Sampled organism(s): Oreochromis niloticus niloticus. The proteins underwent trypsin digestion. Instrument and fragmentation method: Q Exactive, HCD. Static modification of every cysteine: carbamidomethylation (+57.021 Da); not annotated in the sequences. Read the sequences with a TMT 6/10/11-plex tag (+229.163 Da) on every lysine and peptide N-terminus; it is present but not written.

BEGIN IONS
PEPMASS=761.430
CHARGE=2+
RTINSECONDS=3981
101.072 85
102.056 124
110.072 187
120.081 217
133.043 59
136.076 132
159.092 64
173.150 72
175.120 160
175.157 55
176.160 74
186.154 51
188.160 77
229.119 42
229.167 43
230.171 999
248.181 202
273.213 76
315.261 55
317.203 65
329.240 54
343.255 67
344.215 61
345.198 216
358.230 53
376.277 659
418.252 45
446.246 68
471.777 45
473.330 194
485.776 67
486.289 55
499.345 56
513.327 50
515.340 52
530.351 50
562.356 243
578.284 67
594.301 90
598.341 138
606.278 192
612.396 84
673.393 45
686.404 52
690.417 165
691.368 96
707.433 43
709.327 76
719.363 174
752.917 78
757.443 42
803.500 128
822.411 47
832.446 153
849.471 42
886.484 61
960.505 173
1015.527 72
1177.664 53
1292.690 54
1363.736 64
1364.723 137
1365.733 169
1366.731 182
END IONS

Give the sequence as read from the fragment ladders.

Precursor m/z = 761.430, charge = 2+, neutral mass = 1520.845 Da.

The y ions, taken from the C-terminus, build up from water plus a proton (19.018):
y1 376.277: +357.259 = K(+229.16)
y2 562.356: +186.079 = W
y3 690.417: +128.061 = Q
y4 803.500: +113.083 = L/I
y ion 1177.664: +374.164 = a gap of unknown composition
Gap between the last y ion and the whole peptide (MH+): 344.19 = D with the terminal +229.16

b series (read from the N-terminus; start 1.007, a proton):
b1 345.198: +344.191 = D with the terminal +229.16
b2 446.246: +101.048 = T
b3 606.278: +160.032 = C(+57.02)
b4 719.363: +113.085 = L/I
b5 832.446: +113.083 = L/I
b6 960.505: +128.059 = Q
From the final b ion to the full peptide (MH+, water subtracted): 543.34 = a gap that could be K(+229.16) + W

matched_peptide = DTCILQWK; calculated_mass = 1520.843 Da. Caveat: nothing in these steps tells L from I.

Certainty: almost certain
Annotation: imm(Q) at 101.07, imm(C(cam)) at 133.04, imm(W) at 159.09, whole tag at 230.17, a(1) at 317.20, b(1) at 345.20, y(1) at 376.28, a(2) at 418.25, b(2) at 446.25, y(2) at 562.36, a(3) at 578.28, b(3) at 606.28, y(3)-NH3 at 673.39, y(3) at 690.42, a(4) at 691.37, b(4) at 719.36, precursor-NH3++ at 752.92, y(4) at 803.50, b(5) at 832.45, b(6) at 960.51, y(7) at 1177.66